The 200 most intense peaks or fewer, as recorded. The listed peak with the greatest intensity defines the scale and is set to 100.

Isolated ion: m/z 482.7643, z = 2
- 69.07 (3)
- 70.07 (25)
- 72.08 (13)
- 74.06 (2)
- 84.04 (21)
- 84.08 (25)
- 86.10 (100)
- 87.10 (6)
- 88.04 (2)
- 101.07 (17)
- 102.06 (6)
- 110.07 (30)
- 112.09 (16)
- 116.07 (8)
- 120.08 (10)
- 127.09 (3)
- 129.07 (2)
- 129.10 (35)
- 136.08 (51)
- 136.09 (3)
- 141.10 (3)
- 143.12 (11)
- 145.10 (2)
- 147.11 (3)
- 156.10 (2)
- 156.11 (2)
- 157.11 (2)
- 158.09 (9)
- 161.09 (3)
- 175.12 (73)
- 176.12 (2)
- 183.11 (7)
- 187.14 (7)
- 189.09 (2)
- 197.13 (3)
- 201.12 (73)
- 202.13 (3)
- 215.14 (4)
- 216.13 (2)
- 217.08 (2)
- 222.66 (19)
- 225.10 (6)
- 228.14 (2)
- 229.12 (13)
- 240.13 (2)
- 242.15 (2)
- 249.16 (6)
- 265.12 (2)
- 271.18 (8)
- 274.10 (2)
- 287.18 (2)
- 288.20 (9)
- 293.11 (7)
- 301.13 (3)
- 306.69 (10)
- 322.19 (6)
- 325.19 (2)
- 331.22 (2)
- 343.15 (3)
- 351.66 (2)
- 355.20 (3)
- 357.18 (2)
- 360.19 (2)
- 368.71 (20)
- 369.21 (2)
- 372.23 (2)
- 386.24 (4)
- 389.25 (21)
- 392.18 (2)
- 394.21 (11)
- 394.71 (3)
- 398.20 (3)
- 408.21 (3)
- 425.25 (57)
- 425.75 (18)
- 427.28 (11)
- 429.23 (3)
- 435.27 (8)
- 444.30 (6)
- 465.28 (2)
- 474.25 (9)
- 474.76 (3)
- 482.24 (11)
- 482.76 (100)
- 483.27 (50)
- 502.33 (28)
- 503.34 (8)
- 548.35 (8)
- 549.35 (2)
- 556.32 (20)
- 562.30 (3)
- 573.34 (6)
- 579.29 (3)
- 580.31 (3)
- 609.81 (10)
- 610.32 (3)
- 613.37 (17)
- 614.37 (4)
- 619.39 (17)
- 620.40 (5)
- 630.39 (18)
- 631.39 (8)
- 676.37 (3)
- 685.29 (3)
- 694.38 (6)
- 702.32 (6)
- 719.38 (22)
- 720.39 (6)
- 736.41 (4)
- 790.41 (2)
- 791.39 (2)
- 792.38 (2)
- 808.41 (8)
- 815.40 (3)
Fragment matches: 86.10: imm(L/I) | 482.76: p(2+) | 175.12: y1 | 425.25: b4-H2O | 719.38: b6 | 84.04: imm(E-H2O) | 112.09: imm(R-NH3) | 120.08: imm(F) | 474.25: p-NH3(2+) | 158.09: y1-NH3 | 187.14: a2 | 102.06: imm(E) | 87.10: imm(L/I) iso1 | 720.39: b6 iso1 | 215.14: b2 | 386.24: b3 | 197.13: b2-H2O | 474.76: p-NH3(2+) iso1 | 579.29: y5 | 790.41: b7 | 360.19: b6(2+) | 176.12: y1 iso1 | 74.06: imm(T) | 157.11: y1-H2O
Possible sequences:
- LTK[Carbamyl]GEFAR	outside chance
Neutral mass: 963.514 Da

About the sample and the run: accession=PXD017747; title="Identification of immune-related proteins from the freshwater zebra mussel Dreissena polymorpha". Origin (species): Dreissena polymorpha. The proteins were cleaved with trypsin. The measurements were made on Q Exactive HF.